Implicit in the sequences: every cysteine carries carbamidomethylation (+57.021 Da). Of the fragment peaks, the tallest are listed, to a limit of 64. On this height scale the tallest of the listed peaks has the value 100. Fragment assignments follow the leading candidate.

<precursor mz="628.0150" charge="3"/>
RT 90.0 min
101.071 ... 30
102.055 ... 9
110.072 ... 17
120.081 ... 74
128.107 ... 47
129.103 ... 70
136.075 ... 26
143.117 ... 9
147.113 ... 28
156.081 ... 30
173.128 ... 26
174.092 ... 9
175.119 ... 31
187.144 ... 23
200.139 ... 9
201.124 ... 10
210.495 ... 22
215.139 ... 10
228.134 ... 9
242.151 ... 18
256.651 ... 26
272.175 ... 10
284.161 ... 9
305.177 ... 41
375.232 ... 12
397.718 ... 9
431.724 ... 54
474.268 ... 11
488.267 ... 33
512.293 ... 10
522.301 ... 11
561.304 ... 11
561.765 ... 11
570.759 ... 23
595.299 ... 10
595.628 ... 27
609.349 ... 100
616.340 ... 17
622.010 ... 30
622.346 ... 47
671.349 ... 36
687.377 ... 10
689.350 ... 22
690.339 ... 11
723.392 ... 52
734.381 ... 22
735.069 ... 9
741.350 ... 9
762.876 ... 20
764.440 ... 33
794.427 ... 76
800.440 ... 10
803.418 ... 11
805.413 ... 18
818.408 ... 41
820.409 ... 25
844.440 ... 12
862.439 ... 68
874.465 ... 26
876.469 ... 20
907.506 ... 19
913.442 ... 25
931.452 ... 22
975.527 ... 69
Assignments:
* 175.12 = y1 +R
* 375.23 = y3 +SL
* 512.29 = y4 +H
* 256.65 = y4^2+
* 609.35 = y5 +P
* 305.18 = y5^2+
* 723.39 = y6 +N
* 794.43 = y7 +A
* 397.72 = y7^2+
* 907.51 = y8 +L
* 284.16 = b2 +[Acetyl]-LQ
* 734.38 = b6
* 862.44 = b7 +Q
* 431.72 = b7^2+
* 975.53 = b8 +L
* 488.27 = b8^2+
* 687.38 = y12-NH3^2+
* 844.44 = b7-H2O
* 128.11 = a1
* 622.01 = prec-H2O^3+
* 622.35 = prec-NH3^3+
* 173.13 = int SL-CO
* 201.12 = int SL
* 242.15 = int QL
* 101.07 = immonium Q
* 102.06 = immonium E
* 110.07 = immonium H
Proposed peptides:
#1 [Acetyl]-LQAHLEQLLANPHSLR - 99%
PTMs: acetylation on the N-terminus
Calculated mass: 1881.0221 Da
Mass error: +0.6 ppm
Backbone bonds with an ion: 10 of 15
From protein: Ephrin type-A receptor 1 (EPHA1, P21709)
Precursor neutral mass: 1881.023 Da

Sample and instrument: Taxonomy: Homo sapiens. Proteolysis: trypsin. Fragmentation mode: HCD.